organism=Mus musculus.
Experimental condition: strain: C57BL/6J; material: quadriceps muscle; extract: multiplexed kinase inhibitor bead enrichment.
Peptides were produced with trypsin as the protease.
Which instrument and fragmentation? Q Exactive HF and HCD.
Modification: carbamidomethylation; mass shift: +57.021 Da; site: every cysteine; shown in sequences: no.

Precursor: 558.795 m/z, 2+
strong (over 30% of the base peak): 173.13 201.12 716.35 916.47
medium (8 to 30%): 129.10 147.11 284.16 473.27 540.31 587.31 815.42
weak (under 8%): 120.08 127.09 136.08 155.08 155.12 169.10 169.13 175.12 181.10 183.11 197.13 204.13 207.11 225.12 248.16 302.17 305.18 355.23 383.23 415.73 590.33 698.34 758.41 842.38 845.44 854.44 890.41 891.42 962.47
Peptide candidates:
#1 SLTVENPAGTK, probability 99%
Modified residues: none; Molecular formula: C47H81N13O18; Monoisotopic mass: 1115.5823 Da; Bond coverage: 8 of 10; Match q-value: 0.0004; Source protein: Titin (Ttn, A2ASS6); Residues: 19077-19087; Termini: one end was not made by the enzyme; Stretches of unproven order: S1-L2, P7-A8
Assignments: [(129.10, "y1-H2O"), (147.11, "y1"), (169.10, "internal PA"), (173.13, "a2"), (183.11, "b2-H2O"), (201.12, "b2"), (248.16, "y2"), (284.16, "b3-H2O"), (302.17, "b3"), (305.18, "y3"), (383.23, "b4-H2O"), (473.27, "y5"), (587.31, "y6"), (698.34, "y7-H2O"), (716.35, "y7"), (815.42, "y8"), (916.47, "y9")]